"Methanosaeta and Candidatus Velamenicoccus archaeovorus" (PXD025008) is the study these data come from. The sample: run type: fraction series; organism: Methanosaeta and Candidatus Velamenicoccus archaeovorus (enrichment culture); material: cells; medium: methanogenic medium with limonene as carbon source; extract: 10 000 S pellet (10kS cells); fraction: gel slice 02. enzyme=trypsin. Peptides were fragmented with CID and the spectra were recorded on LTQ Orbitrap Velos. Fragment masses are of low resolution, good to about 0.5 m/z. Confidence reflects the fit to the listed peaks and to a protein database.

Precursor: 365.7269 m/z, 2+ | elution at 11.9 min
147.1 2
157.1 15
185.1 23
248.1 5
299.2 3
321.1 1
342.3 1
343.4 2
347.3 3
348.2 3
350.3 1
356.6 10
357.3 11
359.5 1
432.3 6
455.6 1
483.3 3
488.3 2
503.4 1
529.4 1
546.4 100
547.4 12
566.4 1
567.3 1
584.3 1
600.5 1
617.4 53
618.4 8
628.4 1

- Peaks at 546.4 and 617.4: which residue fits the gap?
  That is a gap of 71.0, so it matches alanine (A) (residue mass 71.0).

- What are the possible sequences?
  IANAITK - 99%

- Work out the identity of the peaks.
  y1 = 147.1 | y2 = 248.1 | y4 = 432.3 | y5 = 546.4 | y6 = 617.4 | b2 = 185.1 | b3 = 299.2 | b5 = 483.3 | a2 = 157.1 | p-H2O(2+) = 356.6 | y5 13C = 547.4 | y6 13C = 618.4